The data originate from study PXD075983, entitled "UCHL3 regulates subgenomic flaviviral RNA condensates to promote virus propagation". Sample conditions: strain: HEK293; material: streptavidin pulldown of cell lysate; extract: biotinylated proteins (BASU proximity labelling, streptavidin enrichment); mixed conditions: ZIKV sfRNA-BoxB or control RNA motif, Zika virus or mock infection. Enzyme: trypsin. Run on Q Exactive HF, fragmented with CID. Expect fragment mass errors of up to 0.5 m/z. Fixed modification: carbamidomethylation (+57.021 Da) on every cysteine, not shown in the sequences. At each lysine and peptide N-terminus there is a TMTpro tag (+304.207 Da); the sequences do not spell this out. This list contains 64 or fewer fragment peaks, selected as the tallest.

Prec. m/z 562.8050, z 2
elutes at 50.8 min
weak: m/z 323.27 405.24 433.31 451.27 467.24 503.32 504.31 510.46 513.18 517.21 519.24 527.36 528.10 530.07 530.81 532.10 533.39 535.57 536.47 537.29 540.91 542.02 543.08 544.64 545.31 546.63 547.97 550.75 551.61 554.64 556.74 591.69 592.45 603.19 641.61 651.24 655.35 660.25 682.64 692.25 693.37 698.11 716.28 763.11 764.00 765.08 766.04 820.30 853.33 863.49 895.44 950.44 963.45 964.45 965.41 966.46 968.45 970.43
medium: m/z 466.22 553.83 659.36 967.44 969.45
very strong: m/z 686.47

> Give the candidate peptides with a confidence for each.
GAPEGFSR
Match confidence: almost certain
Also possible: none found

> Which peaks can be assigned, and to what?
y4+ 466.22
y6+ 692.25
b2+ 433.31
b4+ 659.36
b6+ 863.49
b7+ 950.44
a2+ 405.24
prec-H2O++ 553.83
y4+ 13C 467.24
b4+ 13C 660.25
y6+ 13C 693.37

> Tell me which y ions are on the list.
y4 and y6.

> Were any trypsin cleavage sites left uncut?
None present.